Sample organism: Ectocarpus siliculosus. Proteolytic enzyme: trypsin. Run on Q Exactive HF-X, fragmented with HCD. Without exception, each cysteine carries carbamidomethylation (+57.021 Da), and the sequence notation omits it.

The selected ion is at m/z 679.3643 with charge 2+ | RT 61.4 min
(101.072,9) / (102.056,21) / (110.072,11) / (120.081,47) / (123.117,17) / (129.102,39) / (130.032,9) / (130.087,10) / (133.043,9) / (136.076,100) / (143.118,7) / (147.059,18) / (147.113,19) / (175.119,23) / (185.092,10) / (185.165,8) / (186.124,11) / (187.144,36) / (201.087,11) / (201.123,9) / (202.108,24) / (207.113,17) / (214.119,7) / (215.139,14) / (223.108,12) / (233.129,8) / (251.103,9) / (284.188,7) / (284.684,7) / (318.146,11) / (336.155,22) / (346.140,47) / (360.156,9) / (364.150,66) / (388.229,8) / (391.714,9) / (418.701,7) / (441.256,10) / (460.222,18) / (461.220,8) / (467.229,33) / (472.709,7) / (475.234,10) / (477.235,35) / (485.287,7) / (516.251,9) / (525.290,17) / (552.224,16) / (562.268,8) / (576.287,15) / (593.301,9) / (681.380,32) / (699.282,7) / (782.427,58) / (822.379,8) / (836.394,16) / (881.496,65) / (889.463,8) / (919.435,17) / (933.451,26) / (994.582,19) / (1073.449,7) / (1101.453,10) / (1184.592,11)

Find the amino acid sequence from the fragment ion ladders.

The precursor sits at m/z 679.3643 with charge 2+, so the neutral mass is 1356.714 Da.

y fragments, read from the C-terminus, starting with one water and one proton (19.018):
y1 175.119: +156.101 = R
y? 388.229: +213.110 = perhaps G + R, or N + V (order unknown)
y? 525.290: +137.061 = H
y? 681.380: +156.090 = perhaps R, or G + V (order unknown)
y? 782.427: +101.047 = T
y? 881.496: +99.069 = V
y? 994.582: +113.086 = L/I
Interval from the last y ion to the full peptide (MH+): 363.14 = an unassigned stretch

b ladder as read from the N-terminus, with a proton (1.007) as the base:
b2 201.087: +200.080 = perhaps A + E (order unknown)
b3 364.150: +163.063 = Y
b4 477.235: +113.085 = L/I

What the steps support is <200.080>YLVT<156.090>H<213.110>R; they leave the rest open. Leu and Ile weigh the same, so both are written L.

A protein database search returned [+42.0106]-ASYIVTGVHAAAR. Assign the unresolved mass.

- [+42.0106]-AS: calculated 200.080, observed 200.080
- GV: calculated 156.090, observed 156.090
- AAA: calculated 213.111, observed 213.110
The peptide's calculated mass is 1356.715 Da.

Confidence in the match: 99%
Assigned peaks: 110.072 is imm(H), 136.076 is imm(Y), 175.119 is y1, 201.087 is b2, 201.123 is VT internal, 214.119 is AAA internal, 223.108 is SY-CO internal, 251.103 is SY internal, 336.155 is a3, 346.140 is b3-H2O, 364.150 is b3, 388.229 is y4, 391.714 is y8++, 441.256 is y9++, 477.235 is b4, 525.290 is y5, 681.380 is y7, 782.427 is y8, 881.496 is y9, 994.582 is y10